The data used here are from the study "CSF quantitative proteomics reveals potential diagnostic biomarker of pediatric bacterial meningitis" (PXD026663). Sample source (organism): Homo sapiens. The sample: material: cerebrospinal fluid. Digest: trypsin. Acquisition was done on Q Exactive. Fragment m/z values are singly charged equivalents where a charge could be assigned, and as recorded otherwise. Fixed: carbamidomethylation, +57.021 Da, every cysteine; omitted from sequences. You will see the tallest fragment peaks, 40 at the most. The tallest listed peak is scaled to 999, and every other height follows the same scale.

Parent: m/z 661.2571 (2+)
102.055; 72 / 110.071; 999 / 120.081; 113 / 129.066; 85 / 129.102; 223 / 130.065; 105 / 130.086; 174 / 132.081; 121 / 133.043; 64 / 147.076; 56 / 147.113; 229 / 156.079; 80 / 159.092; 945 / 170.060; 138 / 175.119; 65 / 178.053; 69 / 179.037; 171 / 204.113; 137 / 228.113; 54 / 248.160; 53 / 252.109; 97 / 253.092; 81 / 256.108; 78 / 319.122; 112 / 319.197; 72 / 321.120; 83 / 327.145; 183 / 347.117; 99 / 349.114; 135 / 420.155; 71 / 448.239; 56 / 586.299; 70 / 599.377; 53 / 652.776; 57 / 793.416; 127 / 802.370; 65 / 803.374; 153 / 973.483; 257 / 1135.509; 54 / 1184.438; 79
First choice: HN(deam)CMENSICR
P(correct): 35%
Next best: HNCMEN(deam)SICR (10%); something unlisted (55%)
Measured neutral mass: 1320.500 Da
Fragment ions, assuming the first:
102.055: imm. E
110.071: imm. H
133.043: imm. C(cam)
175.119: y1
253.092: b2
448.239: y3
1184.438: y9